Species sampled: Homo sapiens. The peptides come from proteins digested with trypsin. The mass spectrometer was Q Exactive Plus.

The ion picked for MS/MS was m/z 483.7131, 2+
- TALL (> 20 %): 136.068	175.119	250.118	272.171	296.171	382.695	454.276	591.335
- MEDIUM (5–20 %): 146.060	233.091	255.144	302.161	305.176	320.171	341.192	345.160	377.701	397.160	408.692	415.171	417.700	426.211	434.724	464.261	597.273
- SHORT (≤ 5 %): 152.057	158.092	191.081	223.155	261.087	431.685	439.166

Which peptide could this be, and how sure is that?
NYHLS[Phospho]PR
Probability correct: 99%
Not ruled out: none

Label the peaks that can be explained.
158.092,y1-NH3
175.119,y1
250.118,a2
255.144,y2-NH3
261.087,b2-NH3
272.171,y2
296.171,y5-H3PO4²⁺
341.192,y3-H3PO4
345.160,y5²⁺
377.701,y6-H3PO4²⁺
397.160,b3-H2O
415.171,b3
434.724,parent-H3PO4²⁺
439.166,y3
454.276,y4-H3PO4
591.335,y5-H3PO4
597.273,b5-H3PO4

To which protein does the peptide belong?
ETS domain-containing transcription factor ERF (ERF, P50548), residues 323 to 329; the same sequence is also encoded elsewhere (other genes: 1).

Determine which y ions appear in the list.
y1, y2, y3 and y5.

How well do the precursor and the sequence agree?
Calculated m/z 483.7133 implies an error of -0.4 ppm.

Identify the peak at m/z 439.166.
It is y3 at m/z 439.166: the last 3 residues (SPR), charge 1+.